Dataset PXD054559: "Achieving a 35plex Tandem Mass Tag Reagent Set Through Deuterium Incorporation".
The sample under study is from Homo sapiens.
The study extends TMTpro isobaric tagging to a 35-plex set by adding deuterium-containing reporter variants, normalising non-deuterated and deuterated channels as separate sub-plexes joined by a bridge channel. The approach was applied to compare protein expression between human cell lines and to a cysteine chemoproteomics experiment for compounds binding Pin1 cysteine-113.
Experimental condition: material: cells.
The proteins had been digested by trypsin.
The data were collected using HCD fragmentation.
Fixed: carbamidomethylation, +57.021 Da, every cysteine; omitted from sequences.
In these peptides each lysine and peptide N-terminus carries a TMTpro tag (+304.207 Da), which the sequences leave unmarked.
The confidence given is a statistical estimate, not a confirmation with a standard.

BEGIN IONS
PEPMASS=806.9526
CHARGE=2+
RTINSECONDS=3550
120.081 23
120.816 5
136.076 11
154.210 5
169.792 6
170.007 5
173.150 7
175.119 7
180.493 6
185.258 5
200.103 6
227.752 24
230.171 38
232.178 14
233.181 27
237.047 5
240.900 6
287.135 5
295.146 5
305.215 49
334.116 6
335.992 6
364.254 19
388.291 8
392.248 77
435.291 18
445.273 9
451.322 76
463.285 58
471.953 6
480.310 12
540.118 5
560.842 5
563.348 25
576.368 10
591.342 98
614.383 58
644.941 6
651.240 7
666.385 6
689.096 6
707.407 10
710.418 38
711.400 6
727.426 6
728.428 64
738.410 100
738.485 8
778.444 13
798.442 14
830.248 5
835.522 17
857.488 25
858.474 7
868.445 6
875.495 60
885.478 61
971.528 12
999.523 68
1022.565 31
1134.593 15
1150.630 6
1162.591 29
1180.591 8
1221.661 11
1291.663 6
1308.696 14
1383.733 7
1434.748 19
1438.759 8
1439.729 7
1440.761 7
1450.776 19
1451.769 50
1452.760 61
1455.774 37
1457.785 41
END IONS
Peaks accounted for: y1 +K = 451.322, y2 +Y = 614.383, y3 +N = 728.428, y4 +F = 875.495, y5 +F = 1022.565, y6 +Q = 1150.630, y7 +A = 1221.661, b1 +S = 392.248, b2 +A = 463.285, b3 +Q = 591.342, b4 +F = 738.410, b5 +F = 885.478, b6 +N = 999.523, b7 +Y = 1162.591, y3-18 = 710.418, y3-17 = 711.400, y4-18 = 857.488, y4-17 = 858.474, b2-18 = 445.273, b5-17 = 868.445, a1 = 364.254, a2 = 435.291, a3 = 563.348, a6 = 971.528, a7 = 1134.593, precursor-17(2+) = 798.442, internal AQ = 200.103, internal FF = 295.146, immonium F = 120.081, immonium Y = 136.076, tag ion = 305.215
Best hit: SAQFFNYK (confidence 0.99)
Chemical formula: C64[13C]14H115N13[15N]4O19
Monoisotopic mass: 1611.8906 Da
Error: +0.0 ppm
From protein: Procollagen-lysine,2-oxoglutarate 5-dioxygenase 1 (PLOD1, Q02809)
Protein's organism: Homo sapiens
Order not fixed by the main ion series: none